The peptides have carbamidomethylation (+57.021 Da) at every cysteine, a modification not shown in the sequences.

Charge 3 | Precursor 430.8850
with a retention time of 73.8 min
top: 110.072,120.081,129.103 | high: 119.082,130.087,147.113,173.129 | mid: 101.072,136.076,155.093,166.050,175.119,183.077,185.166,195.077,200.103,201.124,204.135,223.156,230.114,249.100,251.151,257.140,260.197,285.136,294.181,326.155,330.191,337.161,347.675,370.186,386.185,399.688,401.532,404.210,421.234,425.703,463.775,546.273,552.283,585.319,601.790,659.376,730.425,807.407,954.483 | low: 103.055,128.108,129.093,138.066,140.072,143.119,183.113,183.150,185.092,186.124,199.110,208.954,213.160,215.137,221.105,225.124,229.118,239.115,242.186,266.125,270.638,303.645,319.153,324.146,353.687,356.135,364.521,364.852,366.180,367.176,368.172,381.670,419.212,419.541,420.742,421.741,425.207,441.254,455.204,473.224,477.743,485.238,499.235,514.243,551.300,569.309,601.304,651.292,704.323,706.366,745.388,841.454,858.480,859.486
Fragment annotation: 147.11 = y1 +K; 294.18 = y2 +F; 441.25 = y3 +F; 569.31 = y4 +Q; 706.37 = y5 +H; 353.69 = y5++; 807.41 = y6 +T; 404.21 = y6++; 954.48 = y7 +F; 477.74 = y7++; 546.27 = y8++ +H; 364.52 = y8+++; 200.10 = b2 +AQ; 337.16 = b3 +H; 425.70 = b7++; 499.24 = b8++ +F; 129.10 = y1-H2O; 130.09 = y1-NH3; 551.30 = y4-H2O; 552.28 = y4-NH3; 601.30 = y9-H2O++; 601.79 = y9-NH3++; 183.08 = b2-NH3; 319.15 = b3-H2O; 704.32 = b6-H2O; 425.21 = precursor-NH3+++; 221.11 = internal TH-H2O; 239.12 = internal TH; 257.14 = internal HF-CO; 266.13 = internal QH; 285.14 = internal HF; 368.17 = internal HFT-H2O; 386.19 = internal HFT; 514.24 = internal QHFT; 101.07 = Q immonium; 110.07 = H immonium; 120.08 = F immonium; 364.85 = y8+++ isotope
Top candidate: AQHFTHQFFK
Estimated probability: 0.99
Chemical formula: C62H83N17O14
Theoretical neutral mass: 1289.6305 Da

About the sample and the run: Taxon: Homo sapiens. Experimental condition: material: cells; extract: HLA class I bound peptides (immunoprecipitation); fraction: SCX fraction 3. Fragmentation type: HCD.